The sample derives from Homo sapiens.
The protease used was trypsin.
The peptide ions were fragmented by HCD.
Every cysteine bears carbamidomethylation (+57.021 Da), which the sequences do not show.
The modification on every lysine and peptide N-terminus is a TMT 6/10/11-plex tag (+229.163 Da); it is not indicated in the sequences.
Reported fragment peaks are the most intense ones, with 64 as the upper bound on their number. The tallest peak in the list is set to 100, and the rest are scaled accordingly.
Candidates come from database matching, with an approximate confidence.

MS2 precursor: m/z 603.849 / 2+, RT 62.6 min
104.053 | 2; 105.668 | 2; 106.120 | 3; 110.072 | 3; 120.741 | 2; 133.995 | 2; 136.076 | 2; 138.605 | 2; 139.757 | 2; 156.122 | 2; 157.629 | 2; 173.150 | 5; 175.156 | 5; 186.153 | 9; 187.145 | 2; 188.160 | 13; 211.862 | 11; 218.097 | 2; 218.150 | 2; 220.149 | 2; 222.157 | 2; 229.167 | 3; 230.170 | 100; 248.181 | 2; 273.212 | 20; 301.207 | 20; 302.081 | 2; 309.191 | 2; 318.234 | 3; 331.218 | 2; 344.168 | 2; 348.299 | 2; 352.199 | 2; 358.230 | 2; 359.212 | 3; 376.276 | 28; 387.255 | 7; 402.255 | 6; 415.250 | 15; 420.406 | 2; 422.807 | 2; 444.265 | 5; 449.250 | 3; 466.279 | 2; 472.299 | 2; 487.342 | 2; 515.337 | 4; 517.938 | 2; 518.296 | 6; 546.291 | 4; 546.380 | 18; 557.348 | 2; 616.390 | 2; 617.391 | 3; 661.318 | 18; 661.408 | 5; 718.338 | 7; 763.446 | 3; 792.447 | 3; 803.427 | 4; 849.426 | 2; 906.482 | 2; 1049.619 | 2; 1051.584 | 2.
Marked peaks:
- imm(M), 104.053
- whole tag, 230.170
- a1, 273.212
- b1, 301.207
- y1, 376.276
- a2, 387.255
- b2, 415.250
- a3, 518.296
- b3, 546.291
- y3, 546.380
- b4, 661.318
- y4, 661.408
- b5, 718.338
- y5, 792.447
Candidates:
* ANMDGLK	secure, 99%
Mods: only the fixed ones; Theoretical neutral mass: 1205.6844 Da; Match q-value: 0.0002; Source protein: Signal recognition particle 14 kDa protein (SRP14, P37108); Position in protein: 89-95; Protein's organism: Homo sapiens; Observed mass: 1205.683 Da